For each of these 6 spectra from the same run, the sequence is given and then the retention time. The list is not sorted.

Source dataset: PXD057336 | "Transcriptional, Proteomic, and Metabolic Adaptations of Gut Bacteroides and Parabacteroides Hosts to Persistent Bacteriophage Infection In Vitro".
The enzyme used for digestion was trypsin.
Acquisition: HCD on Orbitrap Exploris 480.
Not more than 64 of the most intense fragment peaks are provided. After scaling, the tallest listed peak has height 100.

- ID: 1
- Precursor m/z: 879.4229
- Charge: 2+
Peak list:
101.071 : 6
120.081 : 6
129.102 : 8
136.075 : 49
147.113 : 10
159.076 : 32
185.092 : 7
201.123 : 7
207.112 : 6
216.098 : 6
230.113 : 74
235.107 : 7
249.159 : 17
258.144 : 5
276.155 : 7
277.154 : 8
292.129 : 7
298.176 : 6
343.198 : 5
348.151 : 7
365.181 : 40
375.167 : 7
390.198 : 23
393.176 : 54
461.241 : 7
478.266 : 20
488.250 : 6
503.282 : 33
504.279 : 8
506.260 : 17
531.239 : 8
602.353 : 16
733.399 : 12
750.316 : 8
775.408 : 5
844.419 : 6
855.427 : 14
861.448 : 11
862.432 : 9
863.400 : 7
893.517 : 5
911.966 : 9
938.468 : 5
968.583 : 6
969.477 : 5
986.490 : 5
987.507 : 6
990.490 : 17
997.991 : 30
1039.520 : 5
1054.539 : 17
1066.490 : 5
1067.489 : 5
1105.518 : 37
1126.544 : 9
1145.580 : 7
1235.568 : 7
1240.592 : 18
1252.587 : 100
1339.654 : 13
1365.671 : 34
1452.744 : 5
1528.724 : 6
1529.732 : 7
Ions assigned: y1 +K (147.113) | y2 +E (276.155) | y3 +N (390.198) | y4 +L (503.282) | y5 +V (602.353) | y7 +QM (861.448) | y8 +E (990.490) | y9 +D (1105.518) | y10 +F (1252.587) | y11 +I (1365.671) | y12 +Y (1528.724) | b2 +TG (159.076) | b3 +A (230.113) | b4 +Y (393.176) | b5 +I (506.260) | y1-H2O (129.102) | y2-H2O (258.144) | y7-NH3 (844.419) | y10-NH3 (1235.568) | b4-H2O (375.167) | b5-H2O (488.250) | a4 (365.181) | a5 (478.266) | int. AY-CO (207.112) | int. AY (235.107) | int. YI-CO (249.159) | int. YI (277.154) | int. GAY (292.129) | imm. Q (101.071) | imm. F (120.081) | imm. Y (136.075) | y12 M+1 (1529.732)
Peptide call: TGAYIFDEQMVLNEK
Confidence in the match: very high
Probable co-eluting peptide: LSDSQLGDLGEALVNSTYSQKQER, 3+, precursor 880.10. Ions: b2 (201.123) | b5 (531.239) | y6 (775.408) | y7 (938.468) | y8 (1039.520) | y9 (1126.544) | y10 (1240.592) | y11 (1339.654) | y12 (1452.744)
RT: 85.4 min

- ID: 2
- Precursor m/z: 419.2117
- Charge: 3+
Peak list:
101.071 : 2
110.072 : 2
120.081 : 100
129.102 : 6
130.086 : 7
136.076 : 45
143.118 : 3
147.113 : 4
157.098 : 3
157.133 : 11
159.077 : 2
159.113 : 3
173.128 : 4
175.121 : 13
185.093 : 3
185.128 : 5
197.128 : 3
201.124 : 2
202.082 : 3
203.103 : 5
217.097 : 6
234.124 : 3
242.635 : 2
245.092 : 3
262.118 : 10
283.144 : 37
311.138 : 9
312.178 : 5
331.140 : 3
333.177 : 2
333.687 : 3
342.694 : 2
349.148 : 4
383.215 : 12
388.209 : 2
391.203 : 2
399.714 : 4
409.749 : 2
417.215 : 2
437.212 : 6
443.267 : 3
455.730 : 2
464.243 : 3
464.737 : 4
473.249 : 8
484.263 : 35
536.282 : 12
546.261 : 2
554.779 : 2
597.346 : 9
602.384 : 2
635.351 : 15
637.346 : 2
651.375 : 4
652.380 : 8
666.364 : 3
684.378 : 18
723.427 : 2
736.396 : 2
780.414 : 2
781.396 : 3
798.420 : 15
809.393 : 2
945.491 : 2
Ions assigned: y1 +R (175.121) | y2 +H (312.178) | y3 +A (383.215) | y4 +T (484.263) | y4(2+) (242.635) | y5 +L (597.346) | y6 +S (684.378) | y6(2+) (342.694) | y7 +N (798.420) | y7(2+) (399.714) | y8 +F (945.491) | y8(2+) (473.249) | y9(2+) +Y (554.779) | b2 +FY (311.138) | y4-NH3(2+) (234.124) | y6-H2O (666.364) | y6-H2O(2+) (333.687) | y7-H2O (780.414) | y7-NH3 (781.396) | y7-NH3(2+) (391.203) | y8-H2O(2+) (464.243) | y8-NH3(2+) (464.737) | y9-NH3(2+) (546.261) | a2 (283.144) | int. SL-CO (173.128) | int. SL (201.124) | int. NS (202.082) | int. FN (262.118) | int. FNS-H2O (331.140) | int. FNS (349.148) | imm. H (110.072) | imm. F (120.081) | imm. Y (136.076)
Peptide call: FYFNSLTAHR
Confidence in the match: very high
RT: 58.3 min

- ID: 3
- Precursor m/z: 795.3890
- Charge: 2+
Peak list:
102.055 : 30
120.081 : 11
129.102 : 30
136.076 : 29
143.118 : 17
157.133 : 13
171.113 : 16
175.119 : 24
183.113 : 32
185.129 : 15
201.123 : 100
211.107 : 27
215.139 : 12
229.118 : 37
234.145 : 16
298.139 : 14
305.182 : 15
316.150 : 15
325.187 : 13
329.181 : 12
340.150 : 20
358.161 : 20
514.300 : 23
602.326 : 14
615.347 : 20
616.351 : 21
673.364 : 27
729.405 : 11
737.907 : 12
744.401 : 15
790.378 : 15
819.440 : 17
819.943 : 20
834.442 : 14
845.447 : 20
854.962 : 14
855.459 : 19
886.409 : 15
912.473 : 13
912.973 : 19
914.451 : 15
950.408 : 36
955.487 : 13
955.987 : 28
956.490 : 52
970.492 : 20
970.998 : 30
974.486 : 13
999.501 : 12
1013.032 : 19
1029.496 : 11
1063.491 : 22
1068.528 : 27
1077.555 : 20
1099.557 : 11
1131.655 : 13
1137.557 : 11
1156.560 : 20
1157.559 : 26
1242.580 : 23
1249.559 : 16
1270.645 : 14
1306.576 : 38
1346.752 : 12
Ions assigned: y1 +R (175.119) | y4 +PLE (514.300) | y6 +EM[Oxidation] (790.378) | y7 +C[Carbamidomethyl] (950.408) | y8 +L (1063.491) | y10 +GE (1249.559) | y11 +G (1306.576) | b2 +GL (171.113) | y7-CH4SO (886.409) | y11-CH4SO (1242.580) | a2 (143.118) | imm. E (102.055)
Peptide call: GLIGGELC[Carbamidomethyl]EM[Oxidation]PLER
Confidence in the match: very high
RT: 81.0 min

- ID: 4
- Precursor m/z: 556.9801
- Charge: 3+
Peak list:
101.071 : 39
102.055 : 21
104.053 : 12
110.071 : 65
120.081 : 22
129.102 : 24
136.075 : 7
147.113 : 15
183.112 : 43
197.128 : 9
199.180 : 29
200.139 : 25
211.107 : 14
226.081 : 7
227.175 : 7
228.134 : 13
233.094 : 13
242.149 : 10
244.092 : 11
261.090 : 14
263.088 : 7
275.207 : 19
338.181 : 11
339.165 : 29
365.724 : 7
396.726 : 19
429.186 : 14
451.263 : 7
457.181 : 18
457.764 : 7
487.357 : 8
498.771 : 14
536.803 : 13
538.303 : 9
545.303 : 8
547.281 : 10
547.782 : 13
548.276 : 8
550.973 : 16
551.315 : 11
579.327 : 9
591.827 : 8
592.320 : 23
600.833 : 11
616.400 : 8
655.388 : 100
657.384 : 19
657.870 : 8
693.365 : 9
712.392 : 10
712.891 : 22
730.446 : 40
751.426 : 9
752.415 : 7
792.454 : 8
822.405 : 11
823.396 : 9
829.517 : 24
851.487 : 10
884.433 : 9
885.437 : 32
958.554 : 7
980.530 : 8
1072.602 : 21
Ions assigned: y1 +K (147.113) | y2 +K (275.207) | y4 +LV (487.357) | y5 +E (616.400) | y6 +N (730.446) | y6(2+) (365.724) | y7 +V (829.517) | y8 +E (958.554) | y9 +N (1072.602) | y9(2+) (536.803) | y10(2+) +Q (600.833) | y11(2+) +L (657.384) | b2 +QV (228.134) | y1-H2O (129.102) | y10-H2O(2+) (591.827) | y10-NH3(2+) (592.320) | y12-H2O(2+) (712.392) | y12-NH3(2+) (712.891) | b2-NH3 (211.107) | b3-H2O (338.181) | b3-NH3 (339.165) | b4-H2O (451.263) | b5-H2O (579.327) | b6-H2O (693.365) | b7-H2O (822.405) | b7-NH3 (823.396) | a1 (101.071) | a2 (200.139) | p-H2O(3+) (550.973) | int. NE-H2O (226.081) | int. QL (242.149) | int. NE (244.092) | imm. E (102.055)
Peptide call: QVQLQNEVNELVKK
Confidence in the match: very high
RT: 60.1 min

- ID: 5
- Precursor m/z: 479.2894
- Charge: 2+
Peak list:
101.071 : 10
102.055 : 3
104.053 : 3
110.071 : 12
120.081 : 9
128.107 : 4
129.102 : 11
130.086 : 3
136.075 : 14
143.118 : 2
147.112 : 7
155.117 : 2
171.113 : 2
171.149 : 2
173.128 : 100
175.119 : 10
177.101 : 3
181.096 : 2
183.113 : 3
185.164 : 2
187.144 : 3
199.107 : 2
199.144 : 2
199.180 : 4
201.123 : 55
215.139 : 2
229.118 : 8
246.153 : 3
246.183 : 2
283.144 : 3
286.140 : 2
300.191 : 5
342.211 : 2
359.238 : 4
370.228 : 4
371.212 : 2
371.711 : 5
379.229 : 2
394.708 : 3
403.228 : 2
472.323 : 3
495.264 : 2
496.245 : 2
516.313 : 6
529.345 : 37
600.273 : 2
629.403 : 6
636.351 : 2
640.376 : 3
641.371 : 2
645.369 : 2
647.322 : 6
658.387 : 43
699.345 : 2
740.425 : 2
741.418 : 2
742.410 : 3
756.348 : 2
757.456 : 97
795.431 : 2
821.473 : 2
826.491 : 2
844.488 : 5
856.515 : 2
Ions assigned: y1 +R (175.119) | y2 +A (246.153) | y3 +L (359.238) | y4 +I (472.323) | y5 +G (529.345) | y6 +E (658.387) | y7 +V (757.456) | y7(2+) (379.229) | y8 +V (856.515) | b2 +TV (201.123) | b3 +V (300.191) | y3-NH3 (342.211) | y6-H2O (640.376) | y7-NH3 (740.425) | y7-H2O(2+) (370.228) | b2-H2O (183.113) | a2 (173.128) | int. GI-CO (143.118) | int. GI (171.113) | int. VV-CO (171.149) | int. VV (199.144) | int. VE (229.118) | int. VEG (286.140) | imm. E (102.055)
Peptide call: TVVEGILAR
Confidence in the match: very high
RT: 60.0 min

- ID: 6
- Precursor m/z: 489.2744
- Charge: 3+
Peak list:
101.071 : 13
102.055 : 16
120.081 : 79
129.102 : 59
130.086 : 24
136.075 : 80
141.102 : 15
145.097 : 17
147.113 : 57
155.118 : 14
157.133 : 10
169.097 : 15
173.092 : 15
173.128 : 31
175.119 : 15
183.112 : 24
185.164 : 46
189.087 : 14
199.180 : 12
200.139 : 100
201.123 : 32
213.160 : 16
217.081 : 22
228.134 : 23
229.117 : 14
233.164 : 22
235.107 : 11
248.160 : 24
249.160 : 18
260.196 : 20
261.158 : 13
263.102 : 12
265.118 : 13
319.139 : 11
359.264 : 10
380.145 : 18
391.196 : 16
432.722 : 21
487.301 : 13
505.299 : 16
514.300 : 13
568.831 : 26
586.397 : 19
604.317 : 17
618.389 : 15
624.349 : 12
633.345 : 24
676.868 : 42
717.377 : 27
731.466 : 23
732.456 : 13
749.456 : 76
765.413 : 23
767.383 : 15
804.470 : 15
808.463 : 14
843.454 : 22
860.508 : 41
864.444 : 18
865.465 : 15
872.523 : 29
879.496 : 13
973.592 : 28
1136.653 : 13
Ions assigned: y1 +K (147.113) | y2 +T (248.160) | y4 +KE (505.299) | y6 +LI (731.466) | y7 +E (860.508) | y8 +L (973.592) | y8(2+) (487.301) | y9 +Y (1136.653) | y9(2+) (568.831) | y11(2+) +SE (676.868) | b2 +LS (201.123) | y1-H2O (129.102) | y1-NH3 (130.086) | y10-H2O(2+) (624.349) | b2-H2O (183.112) | a2 (173.128) | int. SEY (380.145) | imm. E (102.055) | imm. Y (136.075)
Peptide call: LSEYLELIKETK
Confidence in the match: very high
RT: 70.7 min